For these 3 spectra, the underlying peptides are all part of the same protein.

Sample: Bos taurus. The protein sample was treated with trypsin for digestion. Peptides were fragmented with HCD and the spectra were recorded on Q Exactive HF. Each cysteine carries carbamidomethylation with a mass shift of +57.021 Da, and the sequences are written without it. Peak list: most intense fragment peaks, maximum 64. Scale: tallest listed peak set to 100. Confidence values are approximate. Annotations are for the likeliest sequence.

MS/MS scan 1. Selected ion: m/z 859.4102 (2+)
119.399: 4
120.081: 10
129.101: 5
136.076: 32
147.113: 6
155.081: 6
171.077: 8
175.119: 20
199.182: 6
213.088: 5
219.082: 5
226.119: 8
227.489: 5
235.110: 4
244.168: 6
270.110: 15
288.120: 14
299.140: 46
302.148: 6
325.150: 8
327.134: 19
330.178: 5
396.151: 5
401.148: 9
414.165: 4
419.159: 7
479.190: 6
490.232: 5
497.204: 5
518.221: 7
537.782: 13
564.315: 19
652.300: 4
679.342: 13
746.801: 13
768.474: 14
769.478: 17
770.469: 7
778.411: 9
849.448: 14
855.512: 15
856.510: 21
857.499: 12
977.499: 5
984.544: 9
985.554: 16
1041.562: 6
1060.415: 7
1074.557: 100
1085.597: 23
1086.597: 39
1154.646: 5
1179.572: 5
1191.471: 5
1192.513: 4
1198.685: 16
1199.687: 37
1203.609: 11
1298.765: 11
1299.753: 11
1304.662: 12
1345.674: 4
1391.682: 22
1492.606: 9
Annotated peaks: 175.12 (y1), 564.32 (y4), 679.34 (y5), 778.41 (y6), 849.45 (y7), 977.50 (y8), 1074.56 (y9), 537.78 (y9++), 1203.61 (y10), 1304.66 (y11), 1391.68 (y12), 327.13 (b2), 414.17 (b3), 396.15 (b3-H2O), 497.20 (b4-H2O), 299.14 (a2), 226.12 (int(PQ)), 120.08 (F immonium), 136.08 (Y immonium)
Assignment: YYSTEPQAVDFLER
Posterior probability: 0.99
Likely also present: EASMVITESPAALQLR/2 at m/z 858.46, with 288.12 (b3), 419.16 (b4), 768.47 (y7), 855.51 (y8), 984.54 (y9), 1085.60 (y10), 1198.69 (y11)

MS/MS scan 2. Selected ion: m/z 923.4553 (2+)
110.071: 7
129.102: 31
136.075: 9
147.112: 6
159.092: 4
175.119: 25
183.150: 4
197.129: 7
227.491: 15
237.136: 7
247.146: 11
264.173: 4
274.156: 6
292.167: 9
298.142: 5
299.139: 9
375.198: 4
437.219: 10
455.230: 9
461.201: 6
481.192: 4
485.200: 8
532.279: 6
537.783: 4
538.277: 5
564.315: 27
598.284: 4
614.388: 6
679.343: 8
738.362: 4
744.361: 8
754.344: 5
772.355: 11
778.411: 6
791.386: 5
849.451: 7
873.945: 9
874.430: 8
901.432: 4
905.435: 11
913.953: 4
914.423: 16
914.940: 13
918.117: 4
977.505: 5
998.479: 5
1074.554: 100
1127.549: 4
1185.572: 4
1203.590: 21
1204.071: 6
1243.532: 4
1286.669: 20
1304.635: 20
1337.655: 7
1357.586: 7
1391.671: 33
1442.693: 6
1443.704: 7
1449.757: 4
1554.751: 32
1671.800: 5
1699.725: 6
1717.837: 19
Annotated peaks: 175.12 (y1), 564.32 (y4), 679.34 (y5), 778.41 (y6), 849.45 (y7), 977.51 (y8), 1074.55 (y9), 537.78 (y9++), 1203.59 (y10), 1304.64 (y11), 1391.67 (y12), 1554.75 (y13), 1717.84 (y14), 292.17 (b2), 455.23 (b3), 772.36 (b6), 1671.80 (b14), 1185.57 (y10-H2O), 274.16 (b2-H2O), 437.22 (b3-H2O), 754.34 (b6-H2O), 264.17 (a2), 744.36 (a6), 914.94 (precursor-NH3++), 481.19 (int(YSTE)), 136.08 (Y immonium)
Assignment: KYYSTEPQAVDFLER
Posterior probability: 0.99

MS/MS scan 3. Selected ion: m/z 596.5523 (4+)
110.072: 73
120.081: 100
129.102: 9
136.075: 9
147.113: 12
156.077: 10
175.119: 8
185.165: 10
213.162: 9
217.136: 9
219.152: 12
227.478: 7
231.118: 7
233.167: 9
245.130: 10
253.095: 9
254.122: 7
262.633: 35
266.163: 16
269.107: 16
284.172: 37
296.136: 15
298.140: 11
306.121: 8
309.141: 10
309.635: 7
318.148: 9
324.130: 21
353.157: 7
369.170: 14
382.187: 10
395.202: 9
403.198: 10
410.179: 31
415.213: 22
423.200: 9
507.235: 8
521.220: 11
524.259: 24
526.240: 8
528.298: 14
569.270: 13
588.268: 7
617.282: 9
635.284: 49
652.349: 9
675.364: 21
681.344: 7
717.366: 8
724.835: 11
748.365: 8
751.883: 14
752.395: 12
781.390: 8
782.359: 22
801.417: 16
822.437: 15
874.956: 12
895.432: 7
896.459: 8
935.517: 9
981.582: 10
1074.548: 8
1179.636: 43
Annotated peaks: 147.11 (y1), 284.17 (y2), 415.21 (y3), 528.30 (y4), 675.36 (y5), 822.44 (y6), 935.52 (y7), 1179.64 (y9), 751.88 (y12++), 801.42 (y13++), 874.96 (y14++), 296.14 (b3), 353.16 (b4), 410.18 (b5), 507.24 (b6), 254.12 (b6++), 635.28 (b7), 318.15 (b7++), 782.36 (b8), 724.84 (b14++), 781.39 (b15++), 129.10 (y1-H2O), 266.16 (y2-H2O), 617.28 (b7-H2O), 309.14 (b7-H2O++), 309.64 (b7-NH3++), 217.14 (int(PF-CO)), 245.13 (int(PF)), 253.10 (int(DH)), 269.11 (int(MH)), 324.13 (int(ADH)), 382.19 (int(HPF)), 423.20 (int(VADH)), 652.35 (int(PFLFF)), 110.07 (H immonium), 120.08 (F immonium)
Assignment: TGHGGPQFVADHPFLFFIMHK
Posterior probability: 0.99

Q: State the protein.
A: Uncharacterized protein (LOC281376, F1MG91).

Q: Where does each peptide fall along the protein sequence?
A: KYYSTEPQAVDFLER (148-162), YYSTEPQAVDFLER (149-162), TGHGGPQFVADHPFLFFIMHK (382-402).

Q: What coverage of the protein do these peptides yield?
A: In residues: 36 of 416, or 9%.